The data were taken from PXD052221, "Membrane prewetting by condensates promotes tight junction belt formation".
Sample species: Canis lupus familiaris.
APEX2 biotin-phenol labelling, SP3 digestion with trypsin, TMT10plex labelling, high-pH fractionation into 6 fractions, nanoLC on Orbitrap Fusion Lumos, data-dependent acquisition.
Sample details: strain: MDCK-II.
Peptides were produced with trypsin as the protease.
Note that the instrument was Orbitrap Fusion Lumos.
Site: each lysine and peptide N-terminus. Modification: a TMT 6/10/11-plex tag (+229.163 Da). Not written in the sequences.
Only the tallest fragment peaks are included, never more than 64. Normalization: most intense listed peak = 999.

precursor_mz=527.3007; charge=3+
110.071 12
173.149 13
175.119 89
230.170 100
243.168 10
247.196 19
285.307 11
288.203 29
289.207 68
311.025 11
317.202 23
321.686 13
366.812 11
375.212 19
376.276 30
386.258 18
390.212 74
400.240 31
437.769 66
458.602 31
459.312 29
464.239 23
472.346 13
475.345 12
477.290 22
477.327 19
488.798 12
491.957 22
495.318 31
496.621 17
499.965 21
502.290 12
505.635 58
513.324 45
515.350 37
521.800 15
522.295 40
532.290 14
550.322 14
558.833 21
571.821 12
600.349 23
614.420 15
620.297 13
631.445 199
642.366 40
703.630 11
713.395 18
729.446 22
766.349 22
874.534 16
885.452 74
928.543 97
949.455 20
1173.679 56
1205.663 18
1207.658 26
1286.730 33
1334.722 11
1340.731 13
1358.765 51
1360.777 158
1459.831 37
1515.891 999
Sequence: SM[+15.9949]IEQDVKR - very high
Chemical formula: C61[13C]8H120N16[15N]2O21S | Error: -0.2 ppm | Matched intensity: 29% | Backbone bonds with an ion: 6 of 8 | Protein: TBC1 domain family member 5 (TBC1D5, A0A8P0TEM5) | Protein positions: 160-168 | Measured neutral mass: 1578.880 Da
Assignments: y1 = 175.12, cleaved tag = 230.17, a1 = 289.21, b1 = 317.20, b2-64 = 400.24, y5(2+) = 437.77, b2 = 464.24, y6(2+) = 502.29, b3-64 = 513.32, y2-17 = 515.35, y7-17(2+) = 550.32, y7(2+) = 558.83, y3-17 = 614.42, y3 = 631.45, b4-64 = 642.37, y4-17 = 729.45, y5 = 874.53, b6-64 = 885.45, b6 = 949.46